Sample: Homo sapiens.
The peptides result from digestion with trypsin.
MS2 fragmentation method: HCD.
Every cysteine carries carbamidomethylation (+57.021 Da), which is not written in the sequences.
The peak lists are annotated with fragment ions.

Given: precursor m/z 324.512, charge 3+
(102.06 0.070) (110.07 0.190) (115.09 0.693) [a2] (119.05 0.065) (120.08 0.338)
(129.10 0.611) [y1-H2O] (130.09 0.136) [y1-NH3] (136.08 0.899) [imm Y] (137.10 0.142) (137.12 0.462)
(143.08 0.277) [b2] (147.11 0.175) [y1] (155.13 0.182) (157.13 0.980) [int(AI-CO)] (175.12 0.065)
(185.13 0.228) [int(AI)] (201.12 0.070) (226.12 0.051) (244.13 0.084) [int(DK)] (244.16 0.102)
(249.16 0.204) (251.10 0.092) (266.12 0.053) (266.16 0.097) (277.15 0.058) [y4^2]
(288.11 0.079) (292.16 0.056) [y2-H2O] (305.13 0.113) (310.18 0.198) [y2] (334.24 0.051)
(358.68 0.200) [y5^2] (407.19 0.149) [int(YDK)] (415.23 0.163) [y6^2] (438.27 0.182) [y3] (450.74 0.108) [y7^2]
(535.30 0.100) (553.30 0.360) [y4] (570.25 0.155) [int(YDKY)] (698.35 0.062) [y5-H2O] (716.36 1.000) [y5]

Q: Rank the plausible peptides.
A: AAIYDKYK
Est. probability: 99%
Lower-ranked matches: n/a

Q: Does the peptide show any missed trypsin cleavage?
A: 1; cleavage was missed after K6.